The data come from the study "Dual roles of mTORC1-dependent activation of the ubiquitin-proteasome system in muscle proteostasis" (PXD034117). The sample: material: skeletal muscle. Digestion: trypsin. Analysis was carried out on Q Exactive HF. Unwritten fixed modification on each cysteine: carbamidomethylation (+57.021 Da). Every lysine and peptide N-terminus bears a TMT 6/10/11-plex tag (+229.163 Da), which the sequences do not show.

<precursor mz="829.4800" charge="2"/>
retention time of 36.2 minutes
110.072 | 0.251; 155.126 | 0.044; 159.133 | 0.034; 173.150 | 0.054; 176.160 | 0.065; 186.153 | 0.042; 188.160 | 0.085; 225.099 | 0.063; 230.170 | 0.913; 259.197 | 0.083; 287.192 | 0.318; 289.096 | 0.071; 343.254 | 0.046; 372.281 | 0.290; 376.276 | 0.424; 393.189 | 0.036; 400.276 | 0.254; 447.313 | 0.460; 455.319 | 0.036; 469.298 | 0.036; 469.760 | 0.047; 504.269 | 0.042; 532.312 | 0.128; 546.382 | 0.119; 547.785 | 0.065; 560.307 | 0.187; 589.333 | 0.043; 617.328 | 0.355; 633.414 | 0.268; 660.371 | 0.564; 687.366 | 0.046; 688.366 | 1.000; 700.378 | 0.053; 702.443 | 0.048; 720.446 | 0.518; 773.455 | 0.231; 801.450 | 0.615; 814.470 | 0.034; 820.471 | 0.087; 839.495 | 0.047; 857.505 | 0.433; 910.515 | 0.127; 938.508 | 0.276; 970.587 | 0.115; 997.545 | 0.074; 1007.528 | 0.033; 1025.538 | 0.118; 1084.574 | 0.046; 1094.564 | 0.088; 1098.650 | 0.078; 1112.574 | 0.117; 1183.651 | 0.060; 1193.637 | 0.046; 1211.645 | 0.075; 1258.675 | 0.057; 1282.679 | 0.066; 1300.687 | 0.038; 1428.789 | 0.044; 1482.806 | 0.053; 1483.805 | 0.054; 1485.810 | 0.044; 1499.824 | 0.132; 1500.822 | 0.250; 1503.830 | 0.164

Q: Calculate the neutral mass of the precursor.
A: 1656.945 Da [(m/z − 1.00728) × 2].

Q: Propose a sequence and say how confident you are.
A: GLCGAIHSSVAK, 99%

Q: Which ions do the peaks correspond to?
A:
m/z 110.072: imm. H
m/z 225.099: int HS
m/z 230.170: tag ion
m/z 259.197: a1
m/z 287.192: b1
m/z 289.096: int CGA
m/z 372.281: a2
m/z 376.276: y1
m/z 400.276: b2
m/z 447.313: y2
m/z 469.760: b7(2+)
m/z 504.269: b8-18(2+)
m/z 532.312: a3
m/z 546.382: y3
m/z 547.785: b9-18(2+)
m/z 560.307: b3
m/z 589.333: a4
m/z 617.328: b4
m/z 633.414: y4
m/z 660.371: a5
m/z 688.366: b5
m/z 720.446: y5
m/z 773.455: a6
m/z 801.450: b6
m/z 820.471: precursor-18(2+)
m/z 839.495: y6-18
m/z 857.505: y6
m/z 910.515: a7
m/z 938.508: b7
m/z 970.587: y7
m/z 997.545: a8
m/z 1007.528: b8-18
m/z 1025.538: b8
m/z 1084.574: a9
m/z 1094.564: b9-18
m/z 1098.650: y9
m/z 1112.574: b9
m/z 1183.651: a10
m/z 1193.637: b10-18
m/z 1211.645: b10
m/z 1258.675: y10
m/z 1282.679: b11

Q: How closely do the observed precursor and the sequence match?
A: Error in ppm: +4.1 (calculated m/z 829.4766).